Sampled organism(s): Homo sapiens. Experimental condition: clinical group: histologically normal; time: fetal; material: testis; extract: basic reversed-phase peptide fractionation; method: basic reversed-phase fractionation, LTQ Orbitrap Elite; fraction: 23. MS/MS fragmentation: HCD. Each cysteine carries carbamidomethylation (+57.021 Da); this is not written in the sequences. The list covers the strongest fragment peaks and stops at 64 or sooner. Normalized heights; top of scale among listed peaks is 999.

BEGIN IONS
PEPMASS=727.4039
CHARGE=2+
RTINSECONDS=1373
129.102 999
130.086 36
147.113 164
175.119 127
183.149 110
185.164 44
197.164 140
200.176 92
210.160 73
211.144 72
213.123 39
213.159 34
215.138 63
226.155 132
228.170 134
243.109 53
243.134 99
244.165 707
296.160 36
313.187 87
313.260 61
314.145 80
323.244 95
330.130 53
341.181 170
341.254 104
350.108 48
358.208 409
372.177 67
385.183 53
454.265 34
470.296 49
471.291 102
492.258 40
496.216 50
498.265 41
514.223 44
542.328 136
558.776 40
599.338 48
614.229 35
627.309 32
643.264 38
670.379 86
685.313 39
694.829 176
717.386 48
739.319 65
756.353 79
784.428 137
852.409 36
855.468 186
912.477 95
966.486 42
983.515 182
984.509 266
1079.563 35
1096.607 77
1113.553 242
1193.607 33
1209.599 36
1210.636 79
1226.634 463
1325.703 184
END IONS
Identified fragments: 129.102 = y1-H2O, 244.165 = y2, 1226.634 = y11, 358.208 = y3, 984.509 = y9, 1113.553 = y10, 855.468 = y8, 1325.703 = y12, 983.515 = b9, 341.181 = y3-NH3, 147.113 = y1, 542.328 = y5, 228.170 = b2, 226.155 = y2-H2O, 341.254 = b3, 471.291 = y4, 243.134 = int(LE), 912.477 = b8, 323.244 = b3-H2O, 200.176 = a2, 313.187 = int(QAI), 670.379 = b6, 314.145 = int(ANQ), 1210.636 = b11, 1096.607 = b10, 210.160 = b2-H2O, 211.144 = b2-NH3, 372.177 = int(LEE), 215.138 = int(LE-CO), 313.260 = a3, 243.109 = int(NQ), 385.183 = int(ANQA), 330.130 = int(EEA), 470.296 = b4, 599.338 = b5, 185.164 = int(VL-CO), 966.486 = b9-NH3, 492.258 = b9 2+, 130.086 = y1-NH3, 1209.599 = y11-NH3, 1079.563 = b10-NH3, 454.265 = y4-NH3, 213.159 = int(VL), 1193.607 = b11-NH3
Potential peptides: {"KVLEEANQAINPK": "99%"}
Mods: none
Elemental formula: C63H108N18O21
Source protein: Probable ATP-dependent RNA helicase DDX17 (DDX17, Q92841)
Position in protein: 535-547
Organism: Homo sapiens
Neutral mass: 1452.793 Da